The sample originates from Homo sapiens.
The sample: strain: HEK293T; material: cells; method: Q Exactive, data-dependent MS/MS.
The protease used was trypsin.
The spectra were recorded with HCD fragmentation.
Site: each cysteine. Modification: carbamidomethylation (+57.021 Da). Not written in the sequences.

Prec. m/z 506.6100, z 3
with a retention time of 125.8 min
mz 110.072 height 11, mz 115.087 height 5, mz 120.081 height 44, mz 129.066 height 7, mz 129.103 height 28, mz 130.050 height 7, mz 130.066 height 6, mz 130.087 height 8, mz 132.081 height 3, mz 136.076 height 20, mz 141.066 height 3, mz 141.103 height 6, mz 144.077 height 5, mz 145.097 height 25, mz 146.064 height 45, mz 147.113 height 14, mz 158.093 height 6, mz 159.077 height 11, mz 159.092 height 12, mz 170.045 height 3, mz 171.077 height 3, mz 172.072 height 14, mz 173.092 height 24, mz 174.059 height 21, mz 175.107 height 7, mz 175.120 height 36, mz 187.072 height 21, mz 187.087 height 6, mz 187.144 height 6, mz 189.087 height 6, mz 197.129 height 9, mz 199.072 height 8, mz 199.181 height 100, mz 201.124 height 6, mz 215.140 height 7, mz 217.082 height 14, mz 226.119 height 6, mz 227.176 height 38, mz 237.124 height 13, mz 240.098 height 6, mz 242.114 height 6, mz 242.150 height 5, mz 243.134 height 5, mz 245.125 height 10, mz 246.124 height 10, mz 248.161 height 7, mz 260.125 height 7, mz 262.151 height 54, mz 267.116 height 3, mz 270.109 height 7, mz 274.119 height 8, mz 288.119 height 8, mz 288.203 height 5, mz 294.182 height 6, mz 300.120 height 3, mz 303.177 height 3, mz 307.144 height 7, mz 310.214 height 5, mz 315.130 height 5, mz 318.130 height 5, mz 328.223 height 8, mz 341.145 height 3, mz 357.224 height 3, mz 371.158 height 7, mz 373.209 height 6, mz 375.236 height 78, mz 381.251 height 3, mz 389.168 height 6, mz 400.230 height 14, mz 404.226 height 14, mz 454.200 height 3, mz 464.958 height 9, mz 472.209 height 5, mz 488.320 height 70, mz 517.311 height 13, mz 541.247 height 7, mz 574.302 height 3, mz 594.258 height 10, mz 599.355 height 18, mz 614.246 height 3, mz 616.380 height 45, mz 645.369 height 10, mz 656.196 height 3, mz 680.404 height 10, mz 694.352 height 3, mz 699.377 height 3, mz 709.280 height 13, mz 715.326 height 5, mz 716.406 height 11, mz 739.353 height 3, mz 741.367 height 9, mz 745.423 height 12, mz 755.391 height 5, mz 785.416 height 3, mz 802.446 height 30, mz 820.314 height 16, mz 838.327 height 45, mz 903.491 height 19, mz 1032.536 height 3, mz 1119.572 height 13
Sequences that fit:
  LITASETGEQLISR (99%)
Modifications: none
Chemical formula: C64H112N18O24
Intensity explained: 57%
Cleavages seen: 12 of 13
Source protein: Tetratricopeptide repeat protein 28 (TTC28, Q96AY4)
Precursor neutral mass: 1516.808 Da
Residues whose order the peaks leave open: none
Peak labels: 141.07 = internal AS-H2O | 145.10 = internal TA-CO | 158.09 = y1-NH3 | 159.08 = internal AS | 173.09 = internal TA | 175.12 = y1 | 187.07 = internal GE | 187.14 = internal IT-CO | 189.09 = internal SE-CO | 197.13 = internal IT-H2O | 199.07 = internal SE-H2O | 199.18 = a2 | 201.12 = internal IS | 215.14 = internal IT | 217.08 = internal SE | 227.18 = b2 | 242.11 = internal TAS-H2O | 242.15 = internal QL | 245.13 = y2-NH3 | 260.13 = internal TAS | 262.15 = y2 | 270.11 = internal ASE-H2O | 288.12 = internal ASE | 300.12 = internal SET-H2O | 310.21 = b3-H2O | 315.13 = internal GEQ | 318.13 = internal SET | 328.22 = b3 | 357.22 = y3-H2O | 373.21 = y6++ | 375.24 = y3 | 381.25 = b4-H2O | 389.17 = internal TASE | 488.32 = y4 | 599.36 = y5-NH3 | 616.38 = y5 | 694.35 = y13-NH3++ | 745.42 = y6 | 755.39 = b8-H2O | 785.42 = y7-NH3 | 802.45 = y7 | 903.49 = y8 | 1032.54 = y9 | 1119.57 = y10